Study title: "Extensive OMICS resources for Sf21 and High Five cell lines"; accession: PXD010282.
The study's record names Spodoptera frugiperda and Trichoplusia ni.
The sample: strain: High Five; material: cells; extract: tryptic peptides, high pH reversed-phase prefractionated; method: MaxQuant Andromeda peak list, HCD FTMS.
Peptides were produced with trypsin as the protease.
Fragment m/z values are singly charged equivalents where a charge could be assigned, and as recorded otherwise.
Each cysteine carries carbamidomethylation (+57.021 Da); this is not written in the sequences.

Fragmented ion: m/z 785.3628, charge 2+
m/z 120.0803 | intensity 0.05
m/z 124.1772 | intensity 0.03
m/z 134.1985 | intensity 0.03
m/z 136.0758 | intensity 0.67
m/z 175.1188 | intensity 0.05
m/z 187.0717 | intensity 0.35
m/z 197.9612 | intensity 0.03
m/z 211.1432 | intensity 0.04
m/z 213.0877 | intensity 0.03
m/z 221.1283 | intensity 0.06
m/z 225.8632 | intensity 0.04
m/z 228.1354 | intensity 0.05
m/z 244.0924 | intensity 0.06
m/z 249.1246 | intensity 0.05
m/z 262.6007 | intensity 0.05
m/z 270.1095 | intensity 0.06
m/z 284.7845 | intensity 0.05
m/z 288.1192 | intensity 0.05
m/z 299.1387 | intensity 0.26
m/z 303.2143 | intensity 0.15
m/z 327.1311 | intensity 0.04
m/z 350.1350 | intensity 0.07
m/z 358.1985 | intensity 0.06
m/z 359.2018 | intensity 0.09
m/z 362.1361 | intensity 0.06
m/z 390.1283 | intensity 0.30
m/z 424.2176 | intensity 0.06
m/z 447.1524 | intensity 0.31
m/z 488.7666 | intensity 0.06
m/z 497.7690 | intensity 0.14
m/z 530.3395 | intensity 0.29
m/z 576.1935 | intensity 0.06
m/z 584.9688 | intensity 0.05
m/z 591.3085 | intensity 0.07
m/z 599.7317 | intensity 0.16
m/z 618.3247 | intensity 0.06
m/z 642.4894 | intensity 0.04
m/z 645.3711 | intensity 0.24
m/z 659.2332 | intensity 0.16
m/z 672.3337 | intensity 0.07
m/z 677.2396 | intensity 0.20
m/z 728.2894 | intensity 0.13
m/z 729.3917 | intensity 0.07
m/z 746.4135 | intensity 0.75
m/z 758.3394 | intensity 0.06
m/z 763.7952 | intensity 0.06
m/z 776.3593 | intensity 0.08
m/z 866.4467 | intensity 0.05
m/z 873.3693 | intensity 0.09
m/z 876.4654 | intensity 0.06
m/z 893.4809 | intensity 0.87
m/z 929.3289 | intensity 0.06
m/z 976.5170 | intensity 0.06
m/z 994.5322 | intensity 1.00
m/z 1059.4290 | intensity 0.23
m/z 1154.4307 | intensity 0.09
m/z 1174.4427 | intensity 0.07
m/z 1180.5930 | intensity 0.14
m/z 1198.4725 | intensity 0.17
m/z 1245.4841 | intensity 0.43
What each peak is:
303.2143  y2
530.3395  y4
645.3711  y5
746.4135  y6
893.4809  y7
994.5322  y8
497.7690  y8++
1180.5930  y10
672.3337  y11++
390.1283  b3
447.1524  b4
576.1935  b5
677.2396  b6
1154.4307  b10
729.3917  y6-NH3
876.4654  y7-NH3
976.5170  y8-H2O
488.7666  y8-H2O++
659.2332  b6-H2O
362.1361  a3
776.3593  precursor-H2O++
187.0717  int. GE
221.1283  int. TF-CO
228.1354  int. NI
249.1246  int. TF
270.1095  int. GET-H2O
288.1192  int. GET
350.1350  int. YGE
120.0803  immonium F
136.0758  immonium Y
Assignment: (-17.03)-QDYGETFTDNIRK - confident
Formula: C68H100N18O25 | Calculated mass: 1568.7107 Da | Precursor error: +0.2 ppm | Intensity explained: 71% | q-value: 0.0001 | Source protein: Protein misato (LOC113502532, A0A7E5WIH3) | Taxon: Trichoplusia ni